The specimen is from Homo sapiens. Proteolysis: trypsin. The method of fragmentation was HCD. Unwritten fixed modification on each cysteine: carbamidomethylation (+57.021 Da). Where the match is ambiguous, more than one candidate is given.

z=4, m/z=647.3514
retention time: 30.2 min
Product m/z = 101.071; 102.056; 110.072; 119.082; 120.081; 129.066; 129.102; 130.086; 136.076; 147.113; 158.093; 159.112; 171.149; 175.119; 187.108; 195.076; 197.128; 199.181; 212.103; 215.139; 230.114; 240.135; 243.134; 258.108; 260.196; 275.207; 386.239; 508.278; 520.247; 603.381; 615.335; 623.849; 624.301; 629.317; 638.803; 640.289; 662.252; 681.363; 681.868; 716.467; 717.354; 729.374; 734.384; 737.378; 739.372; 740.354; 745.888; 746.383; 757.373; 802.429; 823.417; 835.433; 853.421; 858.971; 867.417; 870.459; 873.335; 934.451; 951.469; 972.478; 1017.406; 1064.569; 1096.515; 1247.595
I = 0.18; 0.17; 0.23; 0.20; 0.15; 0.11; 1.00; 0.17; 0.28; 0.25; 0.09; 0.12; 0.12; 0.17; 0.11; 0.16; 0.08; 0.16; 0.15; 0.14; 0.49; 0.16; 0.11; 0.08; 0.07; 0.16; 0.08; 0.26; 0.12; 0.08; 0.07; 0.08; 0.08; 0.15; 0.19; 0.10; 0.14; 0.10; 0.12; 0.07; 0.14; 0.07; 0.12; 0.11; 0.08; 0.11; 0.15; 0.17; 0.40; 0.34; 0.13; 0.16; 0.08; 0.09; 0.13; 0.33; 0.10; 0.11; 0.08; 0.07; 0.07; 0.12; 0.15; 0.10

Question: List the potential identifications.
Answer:
1) KLEEEQIILEDQNCKLAKEKK (0.99)

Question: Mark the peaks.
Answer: 101.071 -> Imm-Q | 102.056 -> Imm-E | 129.102 -> y1-H2O | 130.086 -> y1-NH3 | 147.113 -> y1 | 275.207 -> y2 | 386.239 -> y3-H2O | 603.381 -> y5 | 615.335 -> y10-NH3++ | 623.849 -> y10++ | 629.317 -> b5 | 681.363 -> y11++ | 681.868 -> y11++ isotope | 716.467 -> y6 | 729.374 -> a6 | 737.378 -> y12-NH3++ | 739.372 -> b6-H2O | 740.354 -> b6-NH3 | 745.888 -> y12++ | 746.383 -> y12++ isotope | 757.373 -> b6 | 802.429 -> y13++ | 853.421 -> b7-NH3 | 858.971 -> y14++ | 870.459 -> b7

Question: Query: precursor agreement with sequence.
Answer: Expected m/z 647.3506; deviation +1.2 ppm.